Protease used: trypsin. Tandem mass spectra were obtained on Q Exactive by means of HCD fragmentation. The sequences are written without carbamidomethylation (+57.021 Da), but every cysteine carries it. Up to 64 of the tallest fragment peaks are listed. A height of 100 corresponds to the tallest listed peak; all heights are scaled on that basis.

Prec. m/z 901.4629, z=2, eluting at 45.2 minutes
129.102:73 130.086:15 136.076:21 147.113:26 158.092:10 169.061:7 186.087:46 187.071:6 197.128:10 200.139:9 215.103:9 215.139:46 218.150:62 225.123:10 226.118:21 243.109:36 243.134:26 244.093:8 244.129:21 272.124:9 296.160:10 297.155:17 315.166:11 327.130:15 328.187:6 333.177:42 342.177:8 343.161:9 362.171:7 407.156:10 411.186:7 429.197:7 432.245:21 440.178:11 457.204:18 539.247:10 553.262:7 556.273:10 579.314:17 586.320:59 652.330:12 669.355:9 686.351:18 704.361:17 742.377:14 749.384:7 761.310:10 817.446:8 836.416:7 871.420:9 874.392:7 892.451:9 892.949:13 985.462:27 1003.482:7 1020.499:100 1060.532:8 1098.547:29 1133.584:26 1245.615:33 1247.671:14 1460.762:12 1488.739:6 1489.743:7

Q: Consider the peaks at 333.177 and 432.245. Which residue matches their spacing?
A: With a residue mass of 99.068, valine (V) matches the gap of 99.068.

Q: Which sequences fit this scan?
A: ELADKFINEYFVDAK
Confidence: highly likely
Competing matches: none found

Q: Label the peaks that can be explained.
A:
y1 147.113
y2 218.150
y3 333.177
y4 432.245
y5 579.314
y6 742.377
y7 871.420
y8 985.462
y9 1098.547
y10 1245.615
y12 1488.739
b2 243.134
b4 429.197
b6 704.361
b7 817.446
b9 1060.532
y1-H2O 129.102
y1-NH3 130.086
y2-H2O 200.139
y3-H2O 315.166
b2-H2O 225.123
b3-H2O 296.160
b4-H2O 411.186
b6-H2O 686.351
a2 215.139
precursor-H2O 2+ 892.451
precursor-NH3 2+ 892.949
AD internal 187.071
VD internal 215.103
NE internal 244.093
DK internal 244.129
FVD internal 362.171
NEY internal 407.156
EYF internal 440.178
EYFV internal 539.247
imm. Y 136.076
y12 13C 1489.743

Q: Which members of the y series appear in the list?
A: y1, y2, y3, y4, y5, y6, y7, y8, y9, y10 and y12.